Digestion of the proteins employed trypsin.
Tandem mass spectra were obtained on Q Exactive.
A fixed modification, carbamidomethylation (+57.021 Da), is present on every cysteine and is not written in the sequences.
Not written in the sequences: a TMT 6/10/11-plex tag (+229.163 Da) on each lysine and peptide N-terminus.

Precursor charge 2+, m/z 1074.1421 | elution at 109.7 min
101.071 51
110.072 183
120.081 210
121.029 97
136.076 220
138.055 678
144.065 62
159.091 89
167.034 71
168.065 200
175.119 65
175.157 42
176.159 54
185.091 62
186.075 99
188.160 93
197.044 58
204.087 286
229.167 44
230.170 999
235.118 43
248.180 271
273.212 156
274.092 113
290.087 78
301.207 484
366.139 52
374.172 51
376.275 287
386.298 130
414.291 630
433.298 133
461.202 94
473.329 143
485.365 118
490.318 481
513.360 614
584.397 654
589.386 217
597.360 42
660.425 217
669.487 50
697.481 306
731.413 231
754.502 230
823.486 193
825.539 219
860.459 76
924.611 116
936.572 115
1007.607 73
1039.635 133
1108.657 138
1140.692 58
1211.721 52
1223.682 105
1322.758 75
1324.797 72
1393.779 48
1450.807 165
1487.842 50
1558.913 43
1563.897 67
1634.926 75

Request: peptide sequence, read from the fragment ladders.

In neutral form, the 2+ precursor at m/z 1074.1421 has a mass of 2146.270 Da.

Starting from water plus a proton (19.018), the y series reads from the C-terminus:
y1 376.275: +357.257 = K(+229.16)
y2 433.298: +57.023 = G
y3 490.318: +57.020 = G
y4 589.386: +99.068 = V
y5 660.425: +71.039 = A
y6 823.486: +163.061 = Y
y7 936.572: +113.086 = L/I
y8 1007.607: +71.035 = A
y9 1108.657: +101.050 = T
y10 1223.682: +115.025 = D
y11 1322.758: +99.076 = V
y12 1393.779: +71.021 = A
y13 1450.807: +57.028 = G
y14 1563.897: +113.090 = L/I
y15 1634.926: +71.029 = A
What is left from the last y ion to MH+: 512.35 = a gap (residues unknown)

b ions in order from the N-terminus, measured from a proton (1.007):
b1 301.207: +300.200 = A with the terminal +229.16
b2 414.291: +113.084 = L/I
b3 513.360: +99.069 = V
b4 584.397: +71.037 = A
b5 697.481: +113.084 = L/I
b6 754.502: +57.021 = G
b7 825.539: +71.037 = A
b8 924.611: +99.072 = V
b9 1039.635: +115.024 = D
b10 1140.692: +101.057 = T
b11 1211.721: +71.029 = A
b12 1324.797: +113.076 = L/I
b14 1558.913: +234.116 = a gap that may be A + Y, or F + S, or H + P (this step gives no order)

The peptide matched here is ALVALGAVDTALYAVGGK; its mass is calculated as 2146.277 Da. Telling L from I takes more than these masses.

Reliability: very strong
Fragment assignments: y1 at 376.275, y2 at 433.298, y3 at 490.318, y4 at 589.386, y5 at 660.425, y6 at 823.486, y7 at 936.572, y8 at 1007.607, y9 at 1108.657, y10 at 1223.682, y11 at 1322.758, y12 at 1393.779, y13 at 1450.807, y14 at 1563.897, y15 at 1634.926, b1 at 301.207, b2 at 414.291, b3 at 513.360, b4 at 584.397, b5 at 697.481, b6 at 754.502, b7 at 825.539, b8 at 924.611, b9 at 1039.635, b10 at 1140.692, b11 at 1211.721, b12 at 1324.797, b14 at 1558.913, a1 at 273.212, a2 at 386.298, a3 at 485.365, a5 at 669.487, immonium Y at 136.076, cleaved tag at 230.170